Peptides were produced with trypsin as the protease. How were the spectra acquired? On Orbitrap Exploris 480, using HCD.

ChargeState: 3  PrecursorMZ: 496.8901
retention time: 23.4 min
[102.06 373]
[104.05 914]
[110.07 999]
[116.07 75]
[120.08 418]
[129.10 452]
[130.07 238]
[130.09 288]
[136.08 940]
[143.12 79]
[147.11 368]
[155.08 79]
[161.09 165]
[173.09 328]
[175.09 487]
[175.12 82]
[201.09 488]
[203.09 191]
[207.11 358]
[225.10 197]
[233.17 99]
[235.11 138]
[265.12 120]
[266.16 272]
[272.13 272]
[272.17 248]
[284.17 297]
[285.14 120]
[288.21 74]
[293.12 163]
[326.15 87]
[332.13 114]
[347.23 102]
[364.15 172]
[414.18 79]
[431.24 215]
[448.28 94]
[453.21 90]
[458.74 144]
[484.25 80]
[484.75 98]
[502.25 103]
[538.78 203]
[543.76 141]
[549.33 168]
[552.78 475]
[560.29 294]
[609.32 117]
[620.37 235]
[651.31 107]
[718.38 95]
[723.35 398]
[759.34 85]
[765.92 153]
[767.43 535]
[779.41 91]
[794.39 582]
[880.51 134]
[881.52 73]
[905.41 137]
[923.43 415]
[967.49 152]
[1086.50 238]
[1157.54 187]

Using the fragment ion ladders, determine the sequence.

Taking the precursor at m/z 496.8901 with its charge of 3+, we get a neutral mass of 1487.648 Da.

y series read C-terminus first; origin at water plus a proton (19.018):
y1 147.11: +128.09 = K
y2 284.17: +137.06 = H
y3 431.24: +147.07 = F
y4 560.29: +129.05 = E
y5 723.35: +163.06 = Y
y6 794.39: +71.04 = A
y7 923.43: +129.04 = E
y8 1086.50: +163.07 = Y
y9 1157.54: +71.04 = A
From the final y ion to the full peptide (MH+): 331.12 = a stretch that the mass alone does not identify

Reading from the N-terminal end, the b series starts at a proton (1.007):
b2 203.09: +202.08 = perhaps A + M, or C + V, or T + T (order unknown)
b3 332.13: +129.04 = E

Reading, N- to C-terminus: <202.08>EAYEAYEFHK (unresolved stretches are given as masses).

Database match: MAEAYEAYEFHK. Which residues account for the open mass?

MA accounts for the 202.08 gap (calc. 202.078).
The whole peptide comes to 1487.639 Da, against 1487.648 measured.

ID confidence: very strong
Fragment annotation: 147.11 (y1); 284.17 (y2); 431.24 (y3); 560.29 (y4); 723.35 (y5); 794.39 (y6); 923.43 (y7); 1086.50 (y8); 1157.54 (y9); 203.09 (b2); 332.13 (b3); 129.10 (y1-H2O); 130.09 (y1-NH3); 266.16 (y2-H2O); 905.41 (y7-H2O); 453.21 (y7-H2O++); 175.09 (a2); 173.09 (int(AE-CO)); 201.09 (int(AE)); 207.11 (int(AY-CO)); 235.11 (int(AY)); 265.12 (int(YE-CO)); 272.13 (int(AEA)); 285.14 (int(FH)); 293.12 (int(YE)); 364.15 (int(EAY)); 414.18 (int(EFH)); 102.06 (imm E); 104.05 (imm M); 110.07 (imm H); 120.08 (imm F); 136.08 (imm Y)
Probable second peptide in the scan: TSHKPSSLEHIFATTSLK [z=4] - 326.15 (b3); 347.23 (y3); 448.28 (y4); 549.33 (y5); 767.43 (y7); 967.49 (b9)